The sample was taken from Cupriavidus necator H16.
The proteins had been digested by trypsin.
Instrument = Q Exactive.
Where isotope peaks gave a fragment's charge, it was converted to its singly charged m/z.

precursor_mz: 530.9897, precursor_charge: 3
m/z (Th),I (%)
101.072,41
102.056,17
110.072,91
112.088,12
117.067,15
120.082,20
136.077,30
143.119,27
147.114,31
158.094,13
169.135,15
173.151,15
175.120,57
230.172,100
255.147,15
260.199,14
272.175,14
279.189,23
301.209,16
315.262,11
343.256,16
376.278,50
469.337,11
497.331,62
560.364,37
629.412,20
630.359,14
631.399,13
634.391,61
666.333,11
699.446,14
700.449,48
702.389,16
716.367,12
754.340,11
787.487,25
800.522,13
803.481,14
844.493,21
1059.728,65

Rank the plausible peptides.
[+229.1629]-APVHILTPSATVR (very high)

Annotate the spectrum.
110.07 [imm(H)]; 112.09 [imm(R-NH3)]; 158.09 [y1-NH3+]; 175.12 [y1+]; 230.17 [cleaved tag]; 301.21 [b1+]; 469.34 [a3+]; 497.33 [b3+]; 630.36 [y6+]; 634.39 [b4+]; 844.49 [y8+]

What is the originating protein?
Malic enzyme (NAD-binding) (maeA, Q0K6Z3), residues 745 to 757.

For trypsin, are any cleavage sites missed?
None present.